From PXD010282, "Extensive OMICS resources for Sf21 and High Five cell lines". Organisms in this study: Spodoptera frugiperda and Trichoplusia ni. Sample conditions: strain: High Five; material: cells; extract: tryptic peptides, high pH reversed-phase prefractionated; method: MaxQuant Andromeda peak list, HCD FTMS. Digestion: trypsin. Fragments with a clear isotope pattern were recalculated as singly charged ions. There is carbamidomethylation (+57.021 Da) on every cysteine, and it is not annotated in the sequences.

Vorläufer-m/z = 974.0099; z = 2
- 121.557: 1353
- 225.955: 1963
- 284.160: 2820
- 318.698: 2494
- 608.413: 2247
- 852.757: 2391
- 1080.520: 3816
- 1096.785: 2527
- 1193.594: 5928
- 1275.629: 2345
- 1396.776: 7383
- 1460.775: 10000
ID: TSIANPAVLTEAM[+15.9949]DGLSIK (toss-up, 60%)
Measured neutral mass: 1946.005 Da
Annotation:
284.160	b3-H2O
1080.520	y10
1193.594	y11
1275.629	y12-NH3
1396.776	y14-CH4SO
1460.775	y14